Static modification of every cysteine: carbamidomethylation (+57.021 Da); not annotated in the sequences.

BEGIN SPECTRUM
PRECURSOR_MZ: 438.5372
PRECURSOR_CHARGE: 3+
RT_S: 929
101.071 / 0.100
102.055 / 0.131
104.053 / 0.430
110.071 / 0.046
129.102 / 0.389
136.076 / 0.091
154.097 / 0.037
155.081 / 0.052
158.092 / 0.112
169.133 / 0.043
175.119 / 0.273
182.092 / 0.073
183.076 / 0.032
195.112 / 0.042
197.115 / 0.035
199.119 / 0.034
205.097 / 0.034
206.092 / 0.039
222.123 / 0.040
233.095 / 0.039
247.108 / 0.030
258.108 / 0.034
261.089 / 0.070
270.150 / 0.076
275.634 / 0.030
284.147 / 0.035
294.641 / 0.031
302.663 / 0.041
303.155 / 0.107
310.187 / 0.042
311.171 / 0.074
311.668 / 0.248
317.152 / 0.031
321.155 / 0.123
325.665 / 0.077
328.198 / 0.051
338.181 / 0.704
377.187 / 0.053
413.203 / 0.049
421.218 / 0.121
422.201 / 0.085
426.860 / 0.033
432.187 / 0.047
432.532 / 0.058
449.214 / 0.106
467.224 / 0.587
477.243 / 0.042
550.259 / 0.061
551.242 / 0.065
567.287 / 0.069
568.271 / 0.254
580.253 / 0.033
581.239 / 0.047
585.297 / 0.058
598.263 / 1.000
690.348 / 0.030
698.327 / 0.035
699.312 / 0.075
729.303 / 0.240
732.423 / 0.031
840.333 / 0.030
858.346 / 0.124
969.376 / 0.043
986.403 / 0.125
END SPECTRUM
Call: QAKQEMMEYR (firm)
Modified residues: none | Molecular formula: C54H88N16O18S2 | Theoretical neutral mass: 1312.5904 Da | Mass error: -0.5 ppm | Bonds covered: 7 of 9 | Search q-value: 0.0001 | Protein: Desmin (DES, P17661) | Taxon: Homo sapiens | Observed mass: 1312.590 Da | Order taken from the database: Q1-K3
Assigned peaks:
- y1, 175.119
- y2, 338.181
- y3, 467.224
- y4, 598.263
- y5, 729.303
- y6, 858.346
- y7, 986.403
- b3, 328.198
- b5, 585.297
- y1-NH3, 158.092
- y2-NH3, 321.155
- y3-H2O, 449.214
- y4-H2O, 580.253
- y4-NH3, 581.239
- y6-H2O, 840.333
- y7-NH3, 969.376
- b2-H2O, 182.092
- b2-NH3, 183.076
- b3-H2O, 310.187
- b3-NH3, 311.171
- b5-H2O, 567.287
- b5-NH3, 568.271
- b5-H2O^2, 284.147
- b6-H2O, 698.327
- b6-NH3, 699.312
- a1, 101.071
- parent-H2O^3, 432.532
- internal EM-CO, 233.095
- internal QE, 258.108
- internal EM, 261.089
- immonium E, 102.055
- immonium M, 104.053
- immonium Y, 136.076

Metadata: This sample is of Homo sapiens origin. Experimental condition: material: right atrium biopsy; clinical group: mitral valve regurgitation; fraction: 3. Digested with trypsin. Instrument: Q Exactive; fragmentation: HCD.